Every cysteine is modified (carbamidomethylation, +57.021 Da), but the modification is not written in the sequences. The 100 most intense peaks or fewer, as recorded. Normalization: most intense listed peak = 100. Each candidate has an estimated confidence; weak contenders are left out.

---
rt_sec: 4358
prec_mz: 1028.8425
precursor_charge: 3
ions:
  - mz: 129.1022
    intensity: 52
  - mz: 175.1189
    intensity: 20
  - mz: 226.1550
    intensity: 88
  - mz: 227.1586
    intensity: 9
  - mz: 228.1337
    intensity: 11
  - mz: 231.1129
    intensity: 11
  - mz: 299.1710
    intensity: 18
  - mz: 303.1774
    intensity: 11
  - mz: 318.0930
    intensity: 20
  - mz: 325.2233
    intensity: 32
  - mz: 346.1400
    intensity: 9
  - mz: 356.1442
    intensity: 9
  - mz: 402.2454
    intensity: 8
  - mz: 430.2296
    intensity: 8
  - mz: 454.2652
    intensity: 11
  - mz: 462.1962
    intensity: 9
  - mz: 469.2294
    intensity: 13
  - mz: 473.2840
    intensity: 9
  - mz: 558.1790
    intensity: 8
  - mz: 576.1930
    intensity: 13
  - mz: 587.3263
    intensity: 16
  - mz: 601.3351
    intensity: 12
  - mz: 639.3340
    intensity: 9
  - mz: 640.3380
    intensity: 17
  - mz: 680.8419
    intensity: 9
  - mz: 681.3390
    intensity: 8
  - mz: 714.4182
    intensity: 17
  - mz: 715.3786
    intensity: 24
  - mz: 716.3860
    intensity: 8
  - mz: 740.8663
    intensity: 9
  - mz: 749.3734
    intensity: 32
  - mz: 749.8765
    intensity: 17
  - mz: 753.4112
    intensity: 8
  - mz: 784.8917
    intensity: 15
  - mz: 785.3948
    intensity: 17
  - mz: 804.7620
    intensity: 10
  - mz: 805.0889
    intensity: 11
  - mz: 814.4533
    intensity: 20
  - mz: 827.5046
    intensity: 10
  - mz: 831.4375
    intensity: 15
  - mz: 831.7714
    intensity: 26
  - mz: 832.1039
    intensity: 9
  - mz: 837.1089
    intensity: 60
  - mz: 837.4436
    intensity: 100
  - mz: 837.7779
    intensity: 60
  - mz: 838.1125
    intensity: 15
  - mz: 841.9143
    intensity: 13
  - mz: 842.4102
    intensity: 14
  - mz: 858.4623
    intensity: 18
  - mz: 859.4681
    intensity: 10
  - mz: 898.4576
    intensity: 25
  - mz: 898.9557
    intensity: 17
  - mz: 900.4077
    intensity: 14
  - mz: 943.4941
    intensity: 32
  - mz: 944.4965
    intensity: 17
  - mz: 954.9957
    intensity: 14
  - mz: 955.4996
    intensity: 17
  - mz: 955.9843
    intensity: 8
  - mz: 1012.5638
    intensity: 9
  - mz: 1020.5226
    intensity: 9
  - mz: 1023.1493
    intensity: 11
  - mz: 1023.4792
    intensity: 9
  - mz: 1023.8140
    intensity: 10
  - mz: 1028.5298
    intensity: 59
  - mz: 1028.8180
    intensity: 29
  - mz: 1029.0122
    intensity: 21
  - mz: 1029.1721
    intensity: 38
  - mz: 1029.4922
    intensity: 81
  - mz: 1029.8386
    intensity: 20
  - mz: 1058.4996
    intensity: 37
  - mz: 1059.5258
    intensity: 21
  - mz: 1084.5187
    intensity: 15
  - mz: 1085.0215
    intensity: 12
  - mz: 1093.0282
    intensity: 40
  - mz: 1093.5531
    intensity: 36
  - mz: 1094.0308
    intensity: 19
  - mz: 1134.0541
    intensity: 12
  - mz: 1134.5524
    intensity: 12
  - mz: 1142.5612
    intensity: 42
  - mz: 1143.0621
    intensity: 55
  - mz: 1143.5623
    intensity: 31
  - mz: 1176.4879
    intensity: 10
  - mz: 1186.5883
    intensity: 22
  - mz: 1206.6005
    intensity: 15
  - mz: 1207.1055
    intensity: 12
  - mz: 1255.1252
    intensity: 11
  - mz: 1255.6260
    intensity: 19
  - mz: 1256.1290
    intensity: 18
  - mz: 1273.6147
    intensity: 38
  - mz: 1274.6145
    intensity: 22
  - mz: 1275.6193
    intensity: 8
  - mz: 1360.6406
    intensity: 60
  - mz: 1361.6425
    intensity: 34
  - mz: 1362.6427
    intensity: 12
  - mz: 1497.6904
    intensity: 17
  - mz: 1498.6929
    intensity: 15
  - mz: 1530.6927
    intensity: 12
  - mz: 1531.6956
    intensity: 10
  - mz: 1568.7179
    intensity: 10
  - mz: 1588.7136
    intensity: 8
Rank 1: (pyro)-QFSDDPKVEFLLNAHSSKDEVQNAVQR
Estimated confidence: near certain, 99%
Error: +3.5 ppm; Share of listed intensity explained: 25%; Bond coverage: 17 of 26; Protein's organism: Homo sapiens; Order taken from the database: Q1-S3, P6-V8, E9-F10, S16-D19
Ions assigned: y1 = 175.1189 | y2 = 303.1774 | y3 = 402.2454 | y4 = 473.2840 | y5 = 587.3263 | y6 = 715.3786 | y7 = 814.4533 | y8 = 943.4941 | y12 2+ = 680.8419 | y13 2+ = 749.3734 | y14 2+ = 784.8917 | y15 2+ = 841.9143 | y16 2+ = 898.4576 | y17 2+ = 954.9957 | b3 = 346.1400 | b5 = 576.1930 | b8 = 900.4077 | y13-NH3 2+ = 740.8663 | b5-H2O = 558.1790 | a2 = 231.1129 | internal LNA = 299.1710 | internal SDD = 318.0930 | internal PKV = 325.2233 | internal PKVE = 454.2652 | internal PKVEF = 601.3351 | internal PKVEFL = 714.4182 | y12 2+ 13C = 681.3390 | y6 13C = 716.3860 | y13 2+ 13C = 749.8765 | y14 2+ 13C = 785.3948 | y15 2+ 13C = 842.4102 | y16 2+ 13C = 898.9557 | y8 13C = 944.4965 | y17 2+ 13C = 955.4996

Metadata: In terms of species, the sample is from Homo sapiens. Sample conditions: clinical group: histologically normal; time: fetal; material: liver; extract: basic reversed-phase peptide fractionation; method: basic reversed-phase fractionation, LTQ Orbitrap Elite; fraction: 17. Note that fragmentation was by HCD.